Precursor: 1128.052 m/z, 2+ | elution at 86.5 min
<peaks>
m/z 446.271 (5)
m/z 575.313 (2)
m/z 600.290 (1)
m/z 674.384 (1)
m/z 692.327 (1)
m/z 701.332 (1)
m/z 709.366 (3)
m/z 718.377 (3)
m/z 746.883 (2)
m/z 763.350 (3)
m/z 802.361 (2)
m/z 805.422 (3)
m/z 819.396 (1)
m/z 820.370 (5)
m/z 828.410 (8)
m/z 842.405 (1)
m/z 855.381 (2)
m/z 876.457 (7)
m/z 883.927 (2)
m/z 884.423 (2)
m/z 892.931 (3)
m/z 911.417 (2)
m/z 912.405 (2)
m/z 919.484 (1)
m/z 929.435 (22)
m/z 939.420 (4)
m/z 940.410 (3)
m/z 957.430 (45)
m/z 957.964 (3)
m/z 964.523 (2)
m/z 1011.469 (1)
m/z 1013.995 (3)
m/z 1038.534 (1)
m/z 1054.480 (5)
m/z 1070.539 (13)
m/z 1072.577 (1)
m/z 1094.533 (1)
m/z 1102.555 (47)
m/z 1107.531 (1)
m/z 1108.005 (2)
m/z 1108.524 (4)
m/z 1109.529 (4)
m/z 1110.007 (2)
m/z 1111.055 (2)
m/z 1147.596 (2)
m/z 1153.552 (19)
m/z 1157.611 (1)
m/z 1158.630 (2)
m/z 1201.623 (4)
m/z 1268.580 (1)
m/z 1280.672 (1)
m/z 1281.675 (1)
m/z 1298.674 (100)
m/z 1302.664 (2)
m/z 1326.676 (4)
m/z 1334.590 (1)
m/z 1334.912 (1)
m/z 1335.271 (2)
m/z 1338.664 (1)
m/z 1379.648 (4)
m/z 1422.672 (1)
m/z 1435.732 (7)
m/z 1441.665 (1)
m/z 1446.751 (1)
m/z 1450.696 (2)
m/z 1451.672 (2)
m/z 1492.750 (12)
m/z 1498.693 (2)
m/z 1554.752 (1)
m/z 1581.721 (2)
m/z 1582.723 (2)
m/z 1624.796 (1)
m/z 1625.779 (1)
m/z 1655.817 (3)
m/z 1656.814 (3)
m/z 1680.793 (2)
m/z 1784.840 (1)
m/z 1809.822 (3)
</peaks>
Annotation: y4 = 446.271, y5 = 575.313, y6 = 674.384, y7 = 805.422, y8 = 876.457, y10 = 1102.555, y11 = 1201.623, y12 = 1298.674, y13 = 1435.732, y13²⁺ = 718.377, y14 = 1492.750, y14²⁺ = 746.883, y15 = 1655.817, y15²⁺ = 828.410, y16²⁺ = 892.931, y18²⁺ = 1013.995, y19²⁺ = 1070.539, b5 = 600.290, b6 = 763.350, b7 = 820.370, b8 = 957.430, b9 = 1054.480, b10 = 1153.552, b12 = 1379.648, b14 = 1581.721, b15 = 1680.793, b16 = 1809.822, y12-H2O = 1280.672, y13-H2O²⁺ = 709.366, y16-H2O²⁺ = 883.927, y16-NH3²⁺ = 884.423, b7-H2O = 802.361, b8-H2O = 939.420, b8-NH3 = 940.410, a8 = 929.435, y12-H2O isotope = 1281.675, b14 isotope = 1582.723, y15 isotope = 1656.814
Possible identities: {"DLLEQ[+0.9840]YGHPVPEAMVESALR": "99%"}
Mods: deamidation on Q5; Elemental formula: C99H155N25O33S; Share of listed intensity explained: 84%; Backbone bonds with an ion: 14 of 19; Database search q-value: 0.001; Precursor neutral mass: 2254.089 Da; Stretches of unproven order: L3-E4, P11-E12, S17-R20

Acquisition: enzyme=trypsin. MS instrument: LTQ Orbitrap Velos | fragmentation: CID.